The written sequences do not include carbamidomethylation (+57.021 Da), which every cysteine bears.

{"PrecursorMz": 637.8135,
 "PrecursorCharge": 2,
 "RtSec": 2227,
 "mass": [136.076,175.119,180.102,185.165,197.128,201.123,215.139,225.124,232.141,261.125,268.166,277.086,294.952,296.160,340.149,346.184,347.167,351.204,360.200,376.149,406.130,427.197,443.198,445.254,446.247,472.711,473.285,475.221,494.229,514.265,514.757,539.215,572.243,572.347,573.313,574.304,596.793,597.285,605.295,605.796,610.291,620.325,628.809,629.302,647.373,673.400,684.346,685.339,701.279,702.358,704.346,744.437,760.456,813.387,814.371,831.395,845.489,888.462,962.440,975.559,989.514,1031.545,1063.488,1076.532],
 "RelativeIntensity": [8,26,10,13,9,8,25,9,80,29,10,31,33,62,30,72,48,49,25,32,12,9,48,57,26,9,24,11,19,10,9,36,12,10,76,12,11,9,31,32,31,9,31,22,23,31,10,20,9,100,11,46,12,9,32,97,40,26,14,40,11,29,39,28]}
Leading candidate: QALMEEQVNGR (firm, 99%)
Mods: none
Molecular formula: C51H87N17O19S
Monoisotopic mass: 1273.6085 Da
Bond coverage: 8 of 10
Peak annotations: 175.119 is y1, 232.141 is y2, 296.160 is b3-NH3, 346.184 is y3, 427.197 is b4-NH3, 445.254 is y4, 573.313 is y5, 628.809 is parent-H2O^2, 629.302 is parent-NH3^2, 684.346 is y6-H2O, 702.358 is y6, 813.387 is y7-H2O, 814.371 is y7-NH3, 831.395 is y7, 962.440 is y8

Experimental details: Sample organism: Homo sapiens. The protein sample was treated with trypsin for digestion. Fragmented by HCD.